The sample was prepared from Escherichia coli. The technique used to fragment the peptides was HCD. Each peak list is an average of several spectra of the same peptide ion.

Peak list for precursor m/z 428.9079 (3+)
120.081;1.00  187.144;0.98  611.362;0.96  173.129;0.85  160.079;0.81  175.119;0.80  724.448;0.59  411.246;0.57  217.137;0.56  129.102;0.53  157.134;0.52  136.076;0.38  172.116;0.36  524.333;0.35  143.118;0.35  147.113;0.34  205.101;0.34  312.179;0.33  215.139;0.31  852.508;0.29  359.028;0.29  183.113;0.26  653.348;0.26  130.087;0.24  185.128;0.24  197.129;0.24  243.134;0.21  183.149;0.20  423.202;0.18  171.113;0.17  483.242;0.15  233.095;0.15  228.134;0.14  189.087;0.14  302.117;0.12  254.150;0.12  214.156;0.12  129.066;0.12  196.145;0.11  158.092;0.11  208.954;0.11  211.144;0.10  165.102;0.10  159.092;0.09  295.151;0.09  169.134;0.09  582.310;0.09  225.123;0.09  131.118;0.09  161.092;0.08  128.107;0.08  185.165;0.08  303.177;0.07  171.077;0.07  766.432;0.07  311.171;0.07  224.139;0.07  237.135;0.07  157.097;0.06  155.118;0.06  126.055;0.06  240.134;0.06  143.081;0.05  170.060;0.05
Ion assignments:
  175.119 y1 +R
  312.179 y2 +H
  411.246 y3 +V
  524.333 y4 +I
  611.362 y5 +S
  724.448 y6 +L
  852.508 y7 +Q
  233.095 b2 +MT
  158.092 y1-NH3
  295.151 y2-NH3
  302.117 b3-H2O
  205.101 a2
Match: MTSLQLSIVHR
Estimated probability: 99%
Alternatives: nothing close
Molecular formula: C55H97N17O16S
Calculated monoisotopic mass: 1283.7020 Da
Backbone bonds with an ion: 8 of 10
Source protein: Uncharacterized protein YejG (yejG, P0AD21)
Protein positions: 1-11
Order taken from the database: M1-T2, S3-L4